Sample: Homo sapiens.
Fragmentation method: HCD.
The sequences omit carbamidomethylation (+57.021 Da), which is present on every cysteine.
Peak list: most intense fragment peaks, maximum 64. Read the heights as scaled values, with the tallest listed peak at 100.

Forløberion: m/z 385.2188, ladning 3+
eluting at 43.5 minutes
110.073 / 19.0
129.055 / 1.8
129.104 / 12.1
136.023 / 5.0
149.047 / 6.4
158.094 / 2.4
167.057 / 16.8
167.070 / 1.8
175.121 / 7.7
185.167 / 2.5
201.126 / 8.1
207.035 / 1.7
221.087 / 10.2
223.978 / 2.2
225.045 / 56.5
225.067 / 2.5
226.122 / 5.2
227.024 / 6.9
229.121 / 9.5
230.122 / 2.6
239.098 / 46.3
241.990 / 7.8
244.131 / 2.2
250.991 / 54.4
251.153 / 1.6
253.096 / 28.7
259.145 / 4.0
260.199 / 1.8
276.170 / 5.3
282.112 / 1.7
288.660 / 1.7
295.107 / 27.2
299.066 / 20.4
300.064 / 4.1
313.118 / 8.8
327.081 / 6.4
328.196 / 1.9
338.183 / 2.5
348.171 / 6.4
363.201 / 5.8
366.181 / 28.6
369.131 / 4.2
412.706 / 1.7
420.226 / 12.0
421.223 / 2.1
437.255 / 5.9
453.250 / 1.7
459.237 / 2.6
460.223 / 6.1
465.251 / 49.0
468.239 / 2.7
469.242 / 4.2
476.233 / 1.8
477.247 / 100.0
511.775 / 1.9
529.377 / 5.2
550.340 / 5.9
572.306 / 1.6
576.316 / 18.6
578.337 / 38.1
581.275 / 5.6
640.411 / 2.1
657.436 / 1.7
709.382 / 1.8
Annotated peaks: y(1) +R at 175.121, y(2) +T at 276.170, y(3) +S at 363.201, y(4) +G at 420.226, y(5) +G at 477.247, y(6) +V at 576.316, y(6)++ at 288.660, b(2) +HD at 253.096, b(3) +L at 366.181, b(4) +V at 465.251, b(5) +L at 578.337, y(1)-NH3 at 158.094, y(2)-NH3 at 259.145, y(5)-H2O at 459.237, y(5)-NH3 at 460.223, y(5)-H2O++ at 230.122, b(3)-H2O at 348.171, a(3) at 338.183, a(4) at 437.255, a(5) at 550.340, internal DL-CO at 201.126, internal DL at 229.121, immonium H at 110.073
Assignment: HDLVLVGGSTR - 0.50; else HDIVLVGGSTR - 0.50